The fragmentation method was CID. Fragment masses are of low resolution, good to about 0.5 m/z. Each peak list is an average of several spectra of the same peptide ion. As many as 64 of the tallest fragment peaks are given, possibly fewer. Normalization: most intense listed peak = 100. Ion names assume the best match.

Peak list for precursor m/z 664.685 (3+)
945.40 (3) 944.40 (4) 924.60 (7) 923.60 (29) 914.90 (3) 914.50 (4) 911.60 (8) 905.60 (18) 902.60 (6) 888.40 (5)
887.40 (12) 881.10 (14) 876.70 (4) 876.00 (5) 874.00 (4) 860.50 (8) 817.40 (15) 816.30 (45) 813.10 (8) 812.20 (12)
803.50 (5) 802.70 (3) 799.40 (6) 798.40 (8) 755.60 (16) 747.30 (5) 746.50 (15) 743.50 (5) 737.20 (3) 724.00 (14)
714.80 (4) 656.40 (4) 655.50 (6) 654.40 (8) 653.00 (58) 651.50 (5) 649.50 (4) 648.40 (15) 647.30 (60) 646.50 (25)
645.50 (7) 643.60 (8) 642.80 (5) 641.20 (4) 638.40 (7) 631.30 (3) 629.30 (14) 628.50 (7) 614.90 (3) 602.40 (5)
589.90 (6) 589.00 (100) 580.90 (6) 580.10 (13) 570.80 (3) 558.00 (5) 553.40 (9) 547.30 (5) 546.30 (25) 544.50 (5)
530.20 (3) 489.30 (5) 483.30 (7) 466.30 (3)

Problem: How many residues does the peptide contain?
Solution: Residues: 20.

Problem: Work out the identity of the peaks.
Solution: b5 = 483.30, y4 = 489.30, y5 = 546.30, y5 isotope = 547.30, y11^2+ = 553.40, y12^2+ = 589.00, b6-NH3 or y6-H2O = 629.30, b6 = 646.50, y6 = 647.30, y6 isotope = 648.40, b15^2+ = 724.00, y7 = 746.50, y15^2+ = 755.60, b8-H2O = 798.40, y16^2+ = 812.20, b8 = 816.30, b8 isotope = 817.40, y8 = 860.50, b9 = 887.40, b9 isotope = 888.40, y18^2+ = 911.60, b19^2+ = 923.60

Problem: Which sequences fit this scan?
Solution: GIAQLYGIAGSTNVTGDQVK (prob. 99%)

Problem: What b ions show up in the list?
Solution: b5, b6, b8, b9, b15 and b19.

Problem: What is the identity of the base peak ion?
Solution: What appears at m/z 589.00 is y12^2+, namely the last 12 residues (AGSTNVTGDQVK), charge 2+.

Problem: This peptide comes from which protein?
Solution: Fructose-1,6-bisphosphatase 1 (Fbp1, P19112), residues 53 to 72.